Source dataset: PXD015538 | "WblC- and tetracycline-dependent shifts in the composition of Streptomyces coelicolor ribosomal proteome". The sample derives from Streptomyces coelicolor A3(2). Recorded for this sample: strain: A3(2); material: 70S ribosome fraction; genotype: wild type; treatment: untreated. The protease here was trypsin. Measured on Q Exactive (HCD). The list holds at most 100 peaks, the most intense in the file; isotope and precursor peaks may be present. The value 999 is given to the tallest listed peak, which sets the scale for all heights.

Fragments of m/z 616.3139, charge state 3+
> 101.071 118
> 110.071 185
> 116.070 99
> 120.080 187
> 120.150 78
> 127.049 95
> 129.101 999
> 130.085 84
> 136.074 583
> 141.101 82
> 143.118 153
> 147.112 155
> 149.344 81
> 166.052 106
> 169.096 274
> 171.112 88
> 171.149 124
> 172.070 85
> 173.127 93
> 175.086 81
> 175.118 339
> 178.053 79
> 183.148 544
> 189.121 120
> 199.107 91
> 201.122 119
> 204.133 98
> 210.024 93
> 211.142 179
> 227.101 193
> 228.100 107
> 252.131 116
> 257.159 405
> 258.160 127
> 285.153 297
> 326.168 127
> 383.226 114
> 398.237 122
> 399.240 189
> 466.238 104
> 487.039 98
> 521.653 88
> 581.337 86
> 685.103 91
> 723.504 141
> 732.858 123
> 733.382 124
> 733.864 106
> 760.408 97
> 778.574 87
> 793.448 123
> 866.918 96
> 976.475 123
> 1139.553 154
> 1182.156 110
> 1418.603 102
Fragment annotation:
147.112,y1 +K
976.475,y8
1139.553,y9 +Y
732.858,y12^2+ +PEV
211.142,b2 +PI
383.226,b4 +AT
129.101,y1-18
130.085,y1-17
201.122,y2-17
866.918,y15-17^2+
183.148,a2
326.168,internal PEV
136.074,imm Y
Assignment: PIATPEVYNEMLDRAK - 90%
Modifications: none
Elemental formula: C81H131N21O26S
Monoisotopic mass: 1845.9295 Da
Precursor error: -5.2 ppm
Matched intensity: 38%
Bonds covered: 5 of 15
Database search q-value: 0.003
Protein match: Fructose-bisphosphate aldolase (fba, Q9X8R6)
Organism: Streptomyces coelicolor
Stretches of unproven order: P1-I2, A3-T4, P5-V7, N9-A15